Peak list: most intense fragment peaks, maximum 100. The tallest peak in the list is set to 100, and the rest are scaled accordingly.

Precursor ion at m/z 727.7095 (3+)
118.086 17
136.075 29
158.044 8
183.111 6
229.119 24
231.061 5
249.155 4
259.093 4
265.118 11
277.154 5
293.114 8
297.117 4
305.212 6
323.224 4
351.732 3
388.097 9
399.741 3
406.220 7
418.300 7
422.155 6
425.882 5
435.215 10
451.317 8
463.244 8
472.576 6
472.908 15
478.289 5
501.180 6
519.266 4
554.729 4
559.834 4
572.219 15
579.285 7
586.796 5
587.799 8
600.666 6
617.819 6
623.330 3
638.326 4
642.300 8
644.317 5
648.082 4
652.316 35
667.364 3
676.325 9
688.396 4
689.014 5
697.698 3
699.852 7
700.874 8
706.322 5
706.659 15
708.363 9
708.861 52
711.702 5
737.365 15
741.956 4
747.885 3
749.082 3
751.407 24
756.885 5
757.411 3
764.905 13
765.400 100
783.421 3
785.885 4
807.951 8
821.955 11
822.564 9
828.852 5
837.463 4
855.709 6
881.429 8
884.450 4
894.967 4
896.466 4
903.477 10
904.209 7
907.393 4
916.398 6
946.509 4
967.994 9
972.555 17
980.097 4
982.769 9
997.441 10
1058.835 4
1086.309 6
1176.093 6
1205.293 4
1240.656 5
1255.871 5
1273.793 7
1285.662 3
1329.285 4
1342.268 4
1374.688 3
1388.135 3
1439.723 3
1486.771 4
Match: [TMTpro]-NAEFDRHELLIYEEV
Confidence: 0.99
Mass error: -0.4 ppm
Cleavages seen: 9 of 14
From protein: MAGUK p55 subfamily member 2 (MPP2, Q14168)
Species: Homo sapiens
Specificity: one end was not made by the enzyme
Matched peaks:
765.400  y6
708.861  b9(2+)
652.316  y5
136.075  immonium Y
229.119  y2-H2O
118.086  y1
903.477  b12(2+)
967.994  b13(2+)
708.363  y11(2+)
881.429  b5
587.799  b7(2+)
579.285  b7-NH3(2+)
699.852  b9-H2O(2+)
422.155  int. YEE
305.212  cleaved tag
756.885  b10-NH3(2+)
894.967  b12-NH3(2+)
519.266  b6(2+)

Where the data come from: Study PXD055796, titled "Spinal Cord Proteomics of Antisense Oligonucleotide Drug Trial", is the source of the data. The material is from Homo sapiens. Digestion of the proteins employed trypsin. Which instrument and fragmentation? Orbitrap Astral and HCD.